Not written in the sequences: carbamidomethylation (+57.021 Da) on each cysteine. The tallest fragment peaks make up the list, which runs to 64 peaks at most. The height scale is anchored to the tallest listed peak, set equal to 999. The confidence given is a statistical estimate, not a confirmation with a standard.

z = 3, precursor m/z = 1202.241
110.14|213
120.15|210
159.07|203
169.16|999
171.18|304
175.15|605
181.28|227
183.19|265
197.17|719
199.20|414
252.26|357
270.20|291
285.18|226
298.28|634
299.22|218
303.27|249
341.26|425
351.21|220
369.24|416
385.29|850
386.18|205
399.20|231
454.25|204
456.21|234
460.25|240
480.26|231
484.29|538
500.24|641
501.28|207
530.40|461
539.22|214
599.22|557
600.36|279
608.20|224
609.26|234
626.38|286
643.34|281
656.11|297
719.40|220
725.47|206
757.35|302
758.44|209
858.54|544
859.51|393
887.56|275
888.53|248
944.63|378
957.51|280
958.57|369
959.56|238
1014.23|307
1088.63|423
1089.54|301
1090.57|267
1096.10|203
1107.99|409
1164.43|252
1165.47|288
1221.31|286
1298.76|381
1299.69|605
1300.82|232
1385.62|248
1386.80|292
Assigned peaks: 175.15 y_1 | 303.27 y_2 | 530.40 y_4 | 643.34 y_5 | 757.35 y_6 | 858.54 y_7 | 957.51 y_8 | 1088.63 y_9 | 1298.76 y_11 | 1014.23 y_17^2 | 1164.43 y_19^2 | 197.17 b_2 | 298.28 b_3 | 369.24 b_4 | 484.29 b_5 | 599.22 b_6 | 1165.47 b_11 | 285.18 y_2-H2O | 399.20 y_3-NH3 | 626.38 y_5-NH3 | 351.21 b_4-H2O | 169.16 a_2 | 270.20 a_3 | 341.26 a_4 | 110.14 imm H | 120.15 imm F | 159.07 imm W | 600.36 b_6 isotope | 1089.54 y_9 isotope
Candidates, best first:
1. VPTADDGSYCVLNWGNHFWSPIMVTNINIQR	firm, 99%
Modified residues: only the fixed ones | Chemical formula: C161H238N44O47S2 | Theoretical neutral mass: 3603.7027 Da | Matched intensity: 51% | Cleavages seen: 17 of 30 | Source protein: Putative major capsid protein (SPN3US_0075, G5DEG8) | Precursor neutral mass: 3603.701 Da | Order not shown by the fragments: V1-P2, G7-V11, N13-W14, G15-S20, P21-I22, N28-I29

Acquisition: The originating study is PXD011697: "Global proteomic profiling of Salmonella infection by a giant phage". Species of origin: Salmonella phage SPN3US. Sample details: material: cells; medium: M9CA medium with glucose. Cleavage enzyme: trypsin. Measurements were performed with Orbitrap Fusion Lumos as the instrument. Expect fragment mass errors of up to 0.5 m/z.